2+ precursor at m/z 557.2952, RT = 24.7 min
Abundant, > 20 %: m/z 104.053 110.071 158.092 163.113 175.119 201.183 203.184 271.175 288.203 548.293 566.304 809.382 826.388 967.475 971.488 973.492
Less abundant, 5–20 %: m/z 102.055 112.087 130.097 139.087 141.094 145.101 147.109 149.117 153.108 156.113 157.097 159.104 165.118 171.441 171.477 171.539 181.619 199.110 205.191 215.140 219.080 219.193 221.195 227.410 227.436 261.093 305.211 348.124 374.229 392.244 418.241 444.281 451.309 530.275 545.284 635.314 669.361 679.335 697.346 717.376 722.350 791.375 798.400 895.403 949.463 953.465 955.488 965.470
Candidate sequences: {"(+304.21)-SSSMEIR": "99%"}
PTMs: an iTRAQ 8-plex tag on the N-terminus
Calculated monoisotopic mass: 1112.5803 Da
Error: -4.0 ppm
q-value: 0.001
Protein match: RAB3A interacting protein like 1 (RAB3IL1, A0A8C2P8X0)
Residues: 114-120
Observed mass: 1112.576 Da
Order taken from the database: none
Fragment annotation: E immonium at 102.06; M immonium at 104.05; R-NH3 immonium at 112.09; y1-NH3 at 158.09; y1 at 175.12; y2-NH3 at 271.18; y2 at 288.20; whole tag at 305.21; internal SME at 348.12; b1 at 392.24; y4-H2O at 530.28; y4 at 548.29; b3 at 566.30; y5 at 635.31; b4-H2O at 679.34; b4 at 697.35; y6 at 722.35; a5 at 798.40; b5 at 826.39

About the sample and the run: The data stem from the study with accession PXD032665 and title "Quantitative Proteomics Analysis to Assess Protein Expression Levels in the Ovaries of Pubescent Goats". The sample originates from Capra hircus. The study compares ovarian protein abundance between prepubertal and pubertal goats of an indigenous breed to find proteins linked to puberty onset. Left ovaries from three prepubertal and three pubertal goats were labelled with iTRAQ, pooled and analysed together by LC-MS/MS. Recorded for this sample: strain: Anhui white goat; material: ovary; itraq mix: prepubertal and pubertal ovaries. The proteins underwent trypsin digestion. Source instrument: Q Exactive HF.